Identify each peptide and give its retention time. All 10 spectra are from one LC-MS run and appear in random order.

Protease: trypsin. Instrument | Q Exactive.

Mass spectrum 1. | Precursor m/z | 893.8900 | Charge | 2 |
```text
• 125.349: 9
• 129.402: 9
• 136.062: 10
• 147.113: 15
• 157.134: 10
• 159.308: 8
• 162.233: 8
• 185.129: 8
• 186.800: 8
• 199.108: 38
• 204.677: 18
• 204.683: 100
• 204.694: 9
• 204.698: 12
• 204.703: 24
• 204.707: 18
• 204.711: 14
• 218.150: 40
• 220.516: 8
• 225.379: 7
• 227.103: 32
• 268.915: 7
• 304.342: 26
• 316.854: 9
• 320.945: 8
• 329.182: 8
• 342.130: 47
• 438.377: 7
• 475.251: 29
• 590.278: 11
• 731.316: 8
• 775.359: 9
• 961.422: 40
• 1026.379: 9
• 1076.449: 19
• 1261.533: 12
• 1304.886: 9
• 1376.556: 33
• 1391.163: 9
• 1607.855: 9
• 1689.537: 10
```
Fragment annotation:
- 147.113: y1 +K
- 218.150: y2 +A
- 475.251: y4 +QE
- 590.278: y5 +D
- 775.359: y7 +NA
- 961.422: y9 +GE
- 1076.449: y10 +D
- 1261.533: y12 +GQ
- 1376.556: y13 +D
- 185.129: b2 +LA
- 329.182: y3-H2O
- 157.134: a2
- 342.130: internal PED
Ranking:
1. LAPEDGQDGENADQEAK: 99%
RT (min): 30.0

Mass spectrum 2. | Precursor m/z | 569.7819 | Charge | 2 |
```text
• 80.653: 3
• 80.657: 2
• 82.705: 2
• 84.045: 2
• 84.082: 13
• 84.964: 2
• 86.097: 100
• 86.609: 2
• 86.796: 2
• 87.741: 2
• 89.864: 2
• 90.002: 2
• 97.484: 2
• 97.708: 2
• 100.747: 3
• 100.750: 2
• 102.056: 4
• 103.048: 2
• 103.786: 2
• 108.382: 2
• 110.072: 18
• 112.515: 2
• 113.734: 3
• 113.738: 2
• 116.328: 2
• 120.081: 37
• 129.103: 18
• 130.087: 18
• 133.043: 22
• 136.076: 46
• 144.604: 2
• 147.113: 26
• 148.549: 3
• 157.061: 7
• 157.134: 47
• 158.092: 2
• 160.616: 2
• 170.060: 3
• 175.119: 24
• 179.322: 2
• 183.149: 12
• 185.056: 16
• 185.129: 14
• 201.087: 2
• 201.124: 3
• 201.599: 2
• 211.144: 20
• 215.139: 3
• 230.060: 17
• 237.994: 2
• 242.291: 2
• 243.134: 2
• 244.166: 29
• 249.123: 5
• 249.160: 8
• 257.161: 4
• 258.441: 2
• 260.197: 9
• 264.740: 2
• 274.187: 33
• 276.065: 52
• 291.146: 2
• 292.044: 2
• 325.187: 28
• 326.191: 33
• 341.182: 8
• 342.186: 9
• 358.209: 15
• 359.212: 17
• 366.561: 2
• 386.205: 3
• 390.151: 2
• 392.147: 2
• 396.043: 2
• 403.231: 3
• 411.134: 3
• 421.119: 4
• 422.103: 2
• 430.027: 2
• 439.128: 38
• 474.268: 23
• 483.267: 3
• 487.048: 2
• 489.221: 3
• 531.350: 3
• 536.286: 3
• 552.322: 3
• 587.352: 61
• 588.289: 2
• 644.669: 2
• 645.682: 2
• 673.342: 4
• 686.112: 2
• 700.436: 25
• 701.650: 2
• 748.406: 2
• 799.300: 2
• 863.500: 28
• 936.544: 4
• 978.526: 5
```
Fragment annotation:
- 175.119: y1 +R
- 274.187: y2 +V
- 403.231: y3 +E
- 474.268: y4 +A
- 587.352: y5 +L
- 700.436: y6 +I
- 863.500: y7 +Y
- 978.526: y8 +D
- 276.065: b2 +C[Carbamidomethyl]D
- 439.128: b3 +Y
- 158.092: y1-NH3
- 257.161: y2-NH3
- 386.205: y3-NH3
- 421.119: b3-H2O
- 133.043: a1
- 411.134: a3
- 157.134: internal LA-CO
- 185.129: internal LA
- 201.087: internal AE
- 84.045: imm(E-H2O)
- 86.097: imm(L/I)
- 102.056: imm(E)
- 136.076: imm(Y)
Ranking:
1. C[Carbamidomethyl]DYILAEVR: 99%
RT (min): 63.9

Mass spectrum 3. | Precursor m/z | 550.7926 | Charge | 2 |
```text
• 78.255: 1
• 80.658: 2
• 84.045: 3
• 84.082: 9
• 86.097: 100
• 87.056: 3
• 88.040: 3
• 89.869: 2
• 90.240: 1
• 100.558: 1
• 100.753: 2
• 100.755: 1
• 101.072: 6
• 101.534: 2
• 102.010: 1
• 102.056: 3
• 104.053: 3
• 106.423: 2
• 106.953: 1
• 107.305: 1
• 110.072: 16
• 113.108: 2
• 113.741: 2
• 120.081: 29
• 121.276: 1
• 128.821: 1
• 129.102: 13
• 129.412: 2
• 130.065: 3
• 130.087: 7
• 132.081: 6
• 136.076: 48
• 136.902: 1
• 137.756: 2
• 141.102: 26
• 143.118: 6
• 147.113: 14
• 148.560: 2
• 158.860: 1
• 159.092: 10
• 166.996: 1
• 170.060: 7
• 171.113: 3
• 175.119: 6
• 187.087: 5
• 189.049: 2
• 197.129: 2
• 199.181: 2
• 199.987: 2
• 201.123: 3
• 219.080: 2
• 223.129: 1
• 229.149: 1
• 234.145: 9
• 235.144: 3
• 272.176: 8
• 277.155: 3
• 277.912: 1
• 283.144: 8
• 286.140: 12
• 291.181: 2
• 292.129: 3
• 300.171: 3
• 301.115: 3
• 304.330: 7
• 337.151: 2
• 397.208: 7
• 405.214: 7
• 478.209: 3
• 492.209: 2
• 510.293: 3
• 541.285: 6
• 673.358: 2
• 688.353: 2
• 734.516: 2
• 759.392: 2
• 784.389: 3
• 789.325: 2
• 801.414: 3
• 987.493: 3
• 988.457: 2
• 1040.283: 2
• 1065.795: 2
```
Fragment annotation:
- 147.113: y1 +K
- 234.145: y2 +S
- 397.208: y3 +Y
- 510.293: y4 +I
- 673.358: y5 +Y
- 801.414: y6 +Q
- 987.493: y7 +W
- 300.171: b2 +IW
- 129.102: y1-H2O
- 130.087: y1-NH3
- 784.389: y6-NH3
- 272.176: a2
- 277.155: internal YI
- 292.129: internal QY
- 405.214: internal QYI
- 478.209: internal WQY
- 84.045: imm(Q-NH3)
- 84.082: imm(K-NH3)
- 86.097: imm(L/I)
- 101.072: imm(Q)
- 136.076: imm(Y)
- 159.092: imm(W)
Ranking:
1. IWQYIYSK: 99%
Probably mixed in: LGDIYVNDAFGTAHR, charge 3, m/z 550.27; its peaks: b2 171.113, y1 175.119, b3 286.140, y5 541.285, y6 688.353, y7 759.392, y9 988.457
RT (min): 63.9

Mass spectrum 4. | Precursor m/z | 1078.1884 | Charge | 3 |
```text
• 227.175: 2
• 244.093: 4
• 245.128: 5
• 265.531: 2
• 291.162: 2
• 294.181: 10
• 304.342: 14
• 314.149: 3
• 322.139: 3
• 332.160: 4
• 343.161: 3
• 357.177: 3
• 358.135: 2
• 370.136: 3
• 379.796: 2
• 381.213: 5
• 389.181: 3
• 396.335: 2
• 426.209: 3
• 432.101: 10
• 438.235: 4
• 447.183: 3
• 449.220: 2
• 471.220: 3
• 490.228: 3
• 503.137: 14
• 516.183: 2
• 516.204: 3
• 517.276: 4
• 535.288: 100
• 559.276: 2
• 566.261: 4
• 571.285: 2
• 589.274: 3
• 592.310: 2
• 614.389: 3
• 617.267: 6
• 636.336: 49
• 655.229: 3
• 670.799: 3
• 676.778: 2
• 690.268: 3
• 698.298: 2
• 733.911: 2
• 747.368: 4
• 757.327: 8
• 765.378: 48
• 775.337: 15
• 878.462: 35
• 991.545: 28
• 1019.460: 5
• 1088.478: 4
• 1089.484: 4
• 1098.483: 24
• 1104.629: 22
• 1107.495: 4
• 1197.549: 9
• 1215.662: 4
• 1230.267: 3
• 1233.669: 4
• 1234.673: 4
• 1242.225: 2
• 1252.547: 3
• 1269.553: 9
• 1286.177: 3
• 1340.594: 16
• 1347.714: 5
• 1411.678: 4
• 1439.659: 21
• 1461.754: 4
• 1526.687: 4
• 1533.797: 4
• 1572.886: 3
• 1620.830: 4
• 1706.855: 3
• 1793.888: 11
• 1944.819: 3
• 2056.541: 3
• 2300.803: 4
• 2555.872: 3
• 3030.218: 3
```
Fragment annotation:
- 294.181: y2 +FK
- 381.213: y3 +S
- 438.235: y4 +G
- 535.288: y5 +P
- 636.336: y6 +T
- 765.378: y7 +E
- 878.462: y8 +I
- 991.545: y9 +L
- 1104.629: y10 +L
- 1233.669: y11 +E
- 1347.714: y12 +N
- 1461.754: y13 +N
- 1706.855: y16 +SSA
- 1793.888: y17 +S
- 617.267: b5
- 775.337: b7 +GT
- 1019.460: b9 +PF
- 1269.553: b11 +SY
- 1340.594: b12 +A
- 670.799: b12(2+)
- 1439.659: b13 +V
- 1526.687: b14 +S
- 517.276: y5-H2O
- 747.368: y7-H2O
- 1215.662: y11-H2O
- 757.327: b7-H2O
- 1088.478: b10-H2O
- 589.274: a5
- 227.175: internal LL
- 244.093: internal NE
- 245.128: internal PF
- 314.149: internal PFS-H2O
- 322.139: internal YGT
- 332.160: internal PFS
- 343.161: internal TPGS
- 357.177: internal NEL
- 358.135: internal NNE
- 389.181: internal PGSF
- 471.220: internal NNEL
- 566.261: internal PFSYA
- 1089.484: b10-H2O isotope
- 1234.673: y11 isotope
Ranking:
1. TSQHYGTPFSYAVSSSANNELLIETPGSFK: 99%
RT (min): 85.4

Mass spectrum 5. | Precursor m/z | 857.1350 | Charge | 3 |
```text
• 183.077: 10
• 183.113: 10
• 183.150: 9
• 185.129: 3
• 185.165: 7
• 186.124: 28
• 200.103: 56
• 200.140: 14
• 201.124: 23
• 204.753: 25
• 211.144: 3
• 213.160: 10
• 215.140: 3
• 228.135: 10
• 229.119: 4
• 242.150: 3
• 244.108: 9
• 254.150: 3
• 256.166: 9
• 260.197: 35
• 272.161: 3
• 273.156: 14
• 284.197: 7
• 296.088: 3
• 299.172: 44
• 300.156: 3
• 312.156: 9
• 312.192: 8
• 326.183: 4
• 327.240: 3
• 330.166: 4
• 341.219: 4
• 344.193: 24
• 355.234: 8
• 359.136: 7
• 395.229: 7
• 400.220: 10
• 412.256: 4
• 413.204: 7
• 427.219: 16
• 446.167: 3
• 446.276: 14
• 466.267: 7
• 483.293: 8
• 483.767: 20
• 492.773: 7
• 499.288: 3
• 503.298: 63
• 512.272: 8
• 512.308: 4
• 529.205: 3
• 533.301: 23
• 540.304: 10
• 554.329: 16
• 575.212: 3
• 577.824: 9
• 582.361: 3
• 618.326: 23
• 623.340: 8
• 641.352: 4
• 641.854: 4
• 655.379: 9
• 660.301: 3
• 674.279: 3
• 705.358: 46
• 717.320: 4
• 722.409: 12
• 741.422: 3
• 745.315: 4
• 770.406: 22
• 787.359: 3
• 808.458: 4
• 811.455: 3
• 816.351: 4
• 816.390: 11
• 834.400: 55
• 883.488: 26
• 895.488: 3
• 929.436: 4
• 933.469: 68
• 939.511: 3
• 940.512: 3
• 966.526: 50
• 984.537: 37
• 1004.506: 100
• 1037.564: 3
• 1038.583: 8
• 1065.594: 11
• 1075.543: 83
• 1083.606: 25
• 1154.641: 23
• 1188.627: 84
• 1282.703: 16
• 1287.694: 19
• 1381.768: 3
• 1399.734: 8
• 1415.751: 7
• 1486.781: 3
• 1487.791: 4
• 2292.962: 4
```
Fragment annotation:
- 260.197: y2 +LK
- 446.276: y3 +W
- 503.298: y4 +G
- 618.326: y5 +D
- 705.358: y6 +S
- 834.400: y7 +E
- 933.469: y8 +V
- 1004.506: y9 +A
- 1075.543: y10 +A
- 1188.627: y11 +L
- 1287.694: y12 +V
- 1415.751: y13 +Q
- 1486.781: y14 +A
- 344.193: b4
- 554.329: b6 +PI
- 655.379: b7 +T
- 770.406: b8 +D
- 883.488: b9 +L
- 984.537: b10 +T
- 492.773: b10(2+)
- 1083.606: b11 +V
- 1154.641: b12 +A
- 577.824: b12(2+)
- 1282.703: b13 +Q
- 641.854: b13(2+)
- 1381.768: b14 +V
- 816.390: y7-H2O
- 326.183: b4-H2O
- 966.526: b10-H2O
- 483.767: b10-H2O(2+)
- 1065.594: b11-H2O
- 533.301: b11-H2O(2+)
- 183.113: internal TV-H2O
- 183.150: internal PI-CO
- 185.129: internal LA
- 185.165: internal VL-CO
- 186.124: internal GK
- 200.103: internal AQ
- 200.140: internal QV-CO
- 201.124: internal TV
- 211.144: internal PI
- 213.160: internal VL
- 215.140: internal IT
- 228.135: internal QV
- 229.119: internal DL
- 242.150: internal AAV
- 244.108: internal GW
- 254.150: internal TVA-H2O
- 256.166: internal LAA
- 272.161: internal TVA
- 273.156: internal SGK
- 284.197: internal VLA
- 299.172: internal VAQ
- 300.156: internal AVE
- 312.156: internal ITD-H2O
- 312.192: internal PIT
- 330.166: internal ITD
- 341.219: internal QVL
- 355.234: internal VLAA
- 359.136: internal DGW
- 400.220: internal TVAQ
- 412.256: internal AQVL
- 427.219: internal PITD
- 446.167: internal SDGW
- 540.304: internal PITDL
- 641.352: internal PITDLT
- 1487.791: y14 isotope
Ranking:
1. ASGKPITDLTVAQVLAAVESDGWLK: 99%
RT (min): 115.3

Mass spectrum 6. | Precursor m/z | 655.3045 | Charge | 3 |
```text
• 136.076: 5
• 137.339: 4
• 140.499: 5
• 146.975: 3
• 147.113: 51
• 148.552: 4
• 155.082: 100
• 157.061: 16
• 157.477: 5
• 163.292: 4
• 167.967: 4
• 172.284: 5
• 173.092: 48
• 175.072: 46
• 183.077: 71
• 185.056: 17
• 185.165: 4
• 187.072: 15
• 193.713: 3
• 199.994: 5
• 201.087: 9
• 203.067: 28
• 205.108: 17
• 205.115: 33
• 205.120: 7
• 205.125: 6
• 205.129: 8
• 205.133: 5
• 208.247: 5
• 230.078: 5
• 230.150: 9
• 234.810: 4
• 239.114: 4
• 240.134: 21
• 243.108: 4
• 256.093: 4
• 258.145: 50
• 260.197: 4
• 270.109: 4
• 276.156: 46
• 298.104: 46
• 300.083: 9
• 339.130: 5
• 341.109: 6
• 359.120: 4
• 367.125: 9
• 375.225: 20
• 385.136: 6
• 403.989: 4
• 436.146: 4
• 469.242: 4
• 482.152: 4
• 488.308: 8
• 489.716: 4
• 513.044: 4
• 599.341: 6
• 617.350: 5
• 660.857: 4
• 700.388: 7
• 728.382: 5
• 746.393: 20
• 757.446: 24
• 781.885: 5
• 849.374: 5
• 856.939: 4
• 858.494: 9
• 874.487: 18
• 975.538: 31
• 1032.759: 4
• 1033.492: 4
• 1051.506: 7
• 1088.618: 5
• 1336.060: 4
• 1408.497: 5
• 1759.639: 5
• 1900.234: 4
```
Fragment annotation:
- 147.113: y1 +K
- 276.156: y2 +E
- 375.225: y3 +V
- 488.308: y4 +I
- 617.350: y5 +E
- 746.393: y6 +E
- 874.487: y7 +K
- 975.538: y8 +T
- 1088.618: y9 +L
- 201.087: b2 +EA
- 258.145: y2-H2O
- 599.341: y5-H2O
- 728.382: y6-H2O
- 183.077: b2-H2O
- 298.104: b3-H2O
- 385.136: b4-H2O
- 173.092: a2
- 175.072: internal DS-CO
- 185.056: internal DS-H2O
- 187.072: internal AD
- 203.067: internal DS
- 230.078: internal GDG
- 230.150: internal TK
- 359.120: internal GDGE
Ranking:
1. EADSDGDGELTKEEIVEK: 99%
RT (min): 45.2

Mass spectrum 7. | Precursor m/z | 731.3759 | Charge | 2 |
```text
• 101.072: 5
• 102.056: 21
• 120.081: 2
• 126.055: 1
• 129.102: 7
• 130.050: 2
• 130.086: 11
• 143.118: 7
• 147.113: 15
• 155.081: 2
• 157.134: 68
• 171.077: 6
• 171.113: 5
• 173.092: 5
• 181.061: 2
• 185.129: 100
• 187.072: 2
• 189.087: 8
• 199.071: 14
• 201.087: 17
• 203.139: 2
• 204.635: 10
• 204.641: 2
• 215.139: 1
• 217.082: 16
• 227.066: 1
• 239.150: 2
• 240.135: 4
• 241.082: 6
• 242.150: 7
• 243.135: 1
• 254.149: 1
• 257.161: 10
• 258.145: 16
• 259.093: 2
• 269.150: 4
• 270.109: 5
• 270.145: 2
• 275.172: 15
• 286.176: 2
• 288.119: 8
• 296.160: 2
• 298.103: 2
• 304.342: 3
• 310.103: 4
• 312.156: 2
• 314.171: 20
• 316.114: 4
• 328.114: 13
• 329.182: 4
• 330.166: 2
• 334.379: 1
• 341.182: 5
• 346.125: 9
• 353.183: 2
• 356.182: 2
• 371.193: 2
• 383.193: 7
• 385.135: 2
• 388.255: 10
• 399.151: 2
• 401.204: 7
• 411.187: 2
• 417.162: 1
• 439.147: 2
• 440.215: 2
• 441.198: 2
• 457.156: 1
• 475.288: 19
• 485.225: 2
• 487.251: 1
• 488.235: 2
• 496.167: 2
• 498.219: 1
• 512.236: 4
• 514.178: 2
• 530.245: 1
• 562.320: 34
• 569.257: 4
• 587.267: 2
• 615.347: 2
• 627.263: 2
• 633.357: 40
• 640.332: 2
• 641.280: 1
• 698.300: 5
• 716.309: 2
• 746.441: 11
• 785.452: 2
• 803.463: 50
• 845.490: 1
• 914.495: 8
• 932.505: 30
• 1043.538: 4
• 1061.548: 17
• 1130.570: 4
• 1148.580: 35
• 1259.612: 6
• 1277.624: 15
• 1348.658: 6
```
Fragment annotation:
- 147.113: y1 +K
- 275.172: y2 +Q
- 388.255: y3 +L
- 475.288: y4 +S
- 562.320: y5 +S
- 633.357: y6 +A
- 746.441: y7 +L
- 803.463: y8 +G
- 932.505: y9 +E
- 1061.548: y10 +E
- 1148.580: y11 +S
- 1277.624: y12 +E
- 1348.658: y13 +A
- 185.129: b2 +LA
- 314.171: b3 +E
- 401.204: b4 +S
- 530.245: b5 +E
- 716.309: b7 +EG
- 129.102: y1-H2O
- 130.086: y1-NH3
- 257.161: y2-H2O
- 258.145: y2-NH3
- 615.347: y6-H2O
- 785.452: y8-H2O
- 914.495: y9-H2O
- 1043.538: y10-H2O
- 1130.570: y11-H2O
- 1259.612: y12-H2O
- 296.160: b3-H2O
- 383.193: b4-H2O
- 512.236: b5-H2O
- 641.280: b6-H2O
- 698.300: b7-H2O
- 157.134: a2
- 286.176: a3
- 143.118: internal GL-CO
- 171.113: internal GL
- 173.092: internal AE-CO
- 187.072: internal EG
- 189.087: internal ES-CO
- 199.071: internal ES-H2O
- 201.087: internal AE
- 217.082: internal ES
- 241.082: internal EE-H2O
- 242.150: internal LQ
- 259.093: internal EE
- 270.109: internal AES-H2O
- 288.119: internal AES
- 298.103: internal EEG-H2O
- 316.114: internal EEG
- 328.114: internal ESE-H2O
- 329.182: internal SLQ
- 346.125: internal ESE
- 371.193: internal EGLA
- 417.162: internal AESE
- 101.072: imm(Q)
- 102.056: imm(E)
Ranking:
1. LAESEEGLASSLQK: 99%
RT (min): 54.1

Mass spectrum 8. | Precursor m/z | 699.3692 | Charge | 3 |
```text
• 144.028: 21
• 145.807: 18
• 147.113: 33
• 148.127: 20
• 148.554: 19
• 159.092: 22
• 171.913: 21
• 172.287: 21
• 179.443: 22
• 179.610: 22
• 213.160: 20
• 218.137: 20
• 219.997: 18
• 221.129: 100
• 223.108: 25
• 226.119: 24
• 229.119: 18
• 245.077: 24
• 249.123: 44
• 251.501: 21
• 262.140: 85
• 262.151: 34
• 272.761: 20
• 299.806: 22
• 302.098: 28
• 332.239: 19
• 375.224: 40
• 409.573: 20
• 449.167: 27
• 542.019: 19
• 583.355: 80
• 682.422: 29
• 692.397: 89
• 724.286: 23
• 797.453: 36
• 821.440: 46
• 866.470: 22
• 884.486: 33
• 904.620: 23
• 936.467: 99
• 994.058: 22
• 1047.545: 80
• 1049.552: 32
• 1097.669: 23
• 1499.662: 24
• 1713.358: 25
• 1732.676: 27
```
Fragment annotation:
- 147.113: y1 +K
- 262.140: y2 +D
- 375.224: y3 +L
- 692.397: y6 +GFL
- 821.440: y7 +E
- 936.467: y8 +D
- 1049.552: y9 +L
- 583.355: b6
- 682.422: b7 +V
- 797.453: b8 +D
- 884.486: b9 +S
- 1047.545: b10 +Y
- 866.470: b9-H2O
- 213.160: internal LV
- 229.119: internal LD
- 245.077: internal DE
- 302.098: internal DEG
- 449.167: internal DEGF
Ranking:
1. KLGGNLVDSYLDEGFLLDK: 99%
RT (min): 92.3

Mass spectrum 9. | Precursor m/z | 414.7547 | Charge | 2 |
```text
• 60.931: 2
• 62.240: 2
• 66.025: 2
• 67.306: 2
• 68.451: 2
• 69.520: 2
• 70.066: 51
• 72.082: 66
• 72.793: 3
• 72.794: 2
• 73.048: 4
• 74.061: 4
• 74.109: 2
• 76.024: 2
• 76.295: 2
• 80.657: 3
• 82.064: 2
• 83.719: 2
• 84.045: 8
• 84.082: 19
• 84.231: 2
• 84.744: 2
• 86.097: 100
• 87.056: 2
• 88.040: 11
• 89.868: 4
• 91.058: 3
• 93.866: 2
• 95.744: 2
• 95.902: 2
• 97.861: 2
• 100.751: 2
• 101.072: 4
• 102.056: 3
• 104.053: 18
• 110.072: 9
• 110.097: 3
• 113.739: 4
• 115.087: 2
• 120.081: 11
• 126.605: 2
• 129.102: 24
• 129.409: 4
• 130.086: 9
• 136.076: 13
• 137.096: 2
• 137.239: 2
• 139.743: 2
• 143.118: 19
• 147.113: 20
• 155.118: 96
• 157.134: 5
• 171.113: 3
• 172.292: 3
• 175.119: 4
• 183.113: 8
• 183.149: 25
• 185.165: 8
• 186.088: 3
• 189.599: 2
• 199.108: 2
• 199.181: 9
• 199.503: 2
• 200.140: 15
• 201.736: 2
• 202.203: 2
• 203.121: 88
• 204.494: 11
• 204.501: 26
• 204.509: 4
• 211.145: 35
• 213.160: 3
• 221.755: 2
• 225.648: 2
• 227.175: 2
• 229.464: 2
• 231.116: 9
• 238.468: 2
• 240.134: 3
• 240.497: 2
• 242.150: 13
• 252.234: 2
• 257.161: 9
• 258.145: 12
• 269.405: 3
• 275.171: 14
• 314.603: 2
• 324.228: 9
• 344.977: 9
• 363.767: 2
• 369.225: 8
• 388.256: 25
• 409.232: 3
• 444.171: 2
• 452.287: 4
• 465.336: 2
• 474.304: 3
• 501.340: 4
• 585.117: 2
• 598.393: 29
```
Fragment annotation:
- 147.113: y1 +K
- 275.171: y2 +Q
- 388.256: y3 +I
- 501.340: y4 +I
- 598.393: y5 +P
- 231.116: b2 +VM
- 129.102: y1-H2O
- 130.086: y1-NH3
- 257.161: y2-H2O
- 258.145: y2-NH3
- 203.121: a2
- 183.149: internal PI-CO
- 199.181: internal II-CO
- 211.145: internal PI
- 227.175: internal II
- 242.150: internal IQ
- 324.228: internal PII
- 452.287: internal PIIQ
- 70.066: imm(P)
- 72.082: imm(V)
- 84.045: imm(Q-NH3)
- 84.082: imm(K-NH3)
- 86.097: imm(L/I)
- 101.072: imm(Q)
- 104.053: imm(M)
Ranking:
1. VMPIIQK: 95%
RT (min): 46.3

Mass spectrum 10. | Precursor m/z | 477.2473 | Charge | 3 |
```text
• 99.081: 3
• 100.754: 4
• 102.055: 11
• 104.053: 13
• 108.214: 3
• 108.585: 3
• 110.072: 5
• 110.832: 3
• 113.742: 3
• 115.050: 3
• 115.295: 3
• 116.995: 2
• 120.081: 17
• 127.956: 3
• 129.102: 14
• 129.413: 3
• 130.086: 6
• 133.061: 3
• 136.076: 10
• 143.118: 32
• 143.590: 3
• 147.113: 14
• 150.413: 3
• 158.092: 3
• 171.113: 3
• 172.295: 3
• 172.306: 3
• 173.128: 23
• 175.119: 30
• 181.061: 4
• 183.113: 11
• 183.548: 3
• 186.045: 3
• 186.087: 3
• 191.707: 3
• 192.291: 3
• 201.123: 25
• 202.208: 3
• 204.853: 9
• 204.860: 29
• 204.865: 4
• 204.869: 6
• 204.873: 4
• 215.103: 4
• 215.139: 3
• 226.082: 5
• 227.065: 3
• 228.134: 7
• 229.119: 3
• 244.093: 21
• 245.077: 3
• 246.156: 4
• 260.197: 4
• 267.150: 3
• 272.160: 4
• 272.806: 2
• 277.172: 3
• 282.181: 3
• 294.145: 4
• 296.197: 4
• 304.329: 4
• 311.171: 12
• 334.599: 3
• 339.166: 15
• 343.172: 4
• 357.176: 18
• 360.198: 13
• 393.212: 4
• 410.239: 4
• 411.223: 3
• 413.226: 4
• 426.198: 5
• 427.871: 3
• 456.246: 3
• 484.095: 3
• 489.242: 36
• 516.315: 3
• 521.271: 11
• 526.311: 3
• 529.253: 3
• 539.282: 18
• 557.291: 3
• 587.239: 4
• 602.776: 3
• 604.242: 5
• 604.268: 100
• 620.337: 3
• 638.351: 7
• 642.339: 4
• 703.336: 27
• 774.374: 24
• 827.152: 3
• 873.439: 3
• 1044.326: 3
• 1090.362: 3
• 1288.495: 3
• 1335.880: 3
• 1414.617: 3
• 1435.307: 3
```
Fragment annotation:
- 175.119: y1 +R
- 246.156: y2 +A
- 360.198: y3 +N
- 489.242: y4 +E
- 604.268: y5 +D
- 703.336: y6 +V
- 774.374: y7 +A
- 873.439: y8 +V
- 244.093: b2 +EN
- 357.176: b3 +I
- 456.246: b4 +V
- 557.291: b5 +T
- 158.092: y1-NH3
- 343.172: y3-NH3
- 587.239: y5-NH3
- 642.339: y12-NH3(2+)
- 226.082: b2-H2O
- 227.065: b2-NH3
- 339.166: b3-H2O
- 539.282: b5-H2O
- 638.351: b6-H2O
- 102.055: a1
- 143.118: internal VA-CO
- 171.113: internal VA
- 173.128: internal VT-CO
- 183.113: internal VT-H2O
- 186.087: internal NA
- 201.123: internal VT
- 215.103: internal VD
- 228.134: internal NI
- 245.077: internal DE
- 272.160: internal TVA
Ranking:
1. ENIVTVAVDENAR: 99%
RT (min): 60.3